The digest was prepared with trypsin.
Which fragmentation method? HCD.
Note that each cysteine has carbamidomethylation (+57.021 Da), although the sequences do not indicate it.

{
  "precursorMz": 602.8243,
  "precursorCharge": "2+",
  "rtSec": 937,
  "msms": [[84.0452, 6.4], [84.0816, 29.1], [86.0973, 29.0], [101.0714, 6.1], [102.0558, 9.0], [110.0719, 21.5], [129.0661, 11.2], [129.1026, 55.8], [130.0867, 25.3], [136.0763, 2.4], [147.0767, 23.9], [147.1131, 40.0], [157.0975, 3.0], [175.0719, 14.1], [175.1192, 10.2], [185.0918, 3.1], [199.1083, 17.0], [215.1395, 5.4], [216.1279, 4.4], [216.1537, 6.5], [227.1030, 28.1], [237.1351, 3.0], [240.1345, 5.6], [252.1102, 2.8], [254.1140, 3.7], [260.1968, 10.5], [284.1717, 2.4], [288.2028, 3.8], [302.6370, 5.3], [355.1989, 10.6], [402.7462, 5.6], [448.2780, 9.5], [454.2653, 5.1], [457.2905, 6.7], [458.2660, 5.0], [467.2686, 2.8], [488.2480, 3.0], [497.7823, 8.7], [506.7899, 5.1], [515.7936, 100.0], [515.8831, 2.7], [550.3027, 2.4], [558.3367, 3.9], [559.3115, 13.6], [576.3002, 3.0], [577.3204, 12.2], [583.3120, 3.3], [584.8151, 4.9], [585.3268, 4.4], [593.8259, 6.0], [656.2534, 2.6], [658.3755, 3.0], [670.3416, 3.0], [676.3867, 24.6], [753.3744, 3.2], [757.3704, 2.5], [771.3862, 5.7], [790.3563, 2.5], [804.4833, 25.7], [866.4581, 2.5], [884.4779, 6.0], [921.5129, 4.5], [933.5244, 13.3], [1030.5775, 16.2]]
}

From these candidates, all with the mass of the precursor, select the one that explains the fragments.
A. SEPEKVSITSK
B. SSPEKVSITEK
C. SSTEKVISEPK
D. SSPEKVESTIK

Option D. Matching the b and y ions to the spectrum gives 5 for A, 11 for B, 5 for C and 14 for D.

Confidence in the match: 0.99
Identified fragments:
mz,ion
515.7936,y9(2+)
129.1026,y1-H2O
147.1131,y1
84.0816,immonium K-NH3
86.0973,immonium L/I
227.1030,internal PE
804.4833,y7
130.0867,y1-NH3
676.3867,y6
147.0767,a2
199.1083,internal PE-CO
1030.5775,y9
175.0719,b2
559.3115,y10(2+)
933.5244,y8
577.3204,y5
355.1989,internal PEK
260.1968,y2
448.2780,y4
102.0558,immonium E
84.0452,immonium E-H2O
593.8259,precursor-H2O(2+)
402.7462,y7(2+)
215.1395,internal TI
506.7899,y9-H2O(2+)
454.2653,internal PEKV
458.2660,y8-H2O(2+)
254.1140,b3-H2O
583.3120,internal PEKVE
185.0918,internal SP
157.0975,internal SP-CO
670.3416,internal PEKVES
658.3755,y6-H2O
467.2686,y8(2+)
757.3704,b7
550.3027,y10-H2O(2+)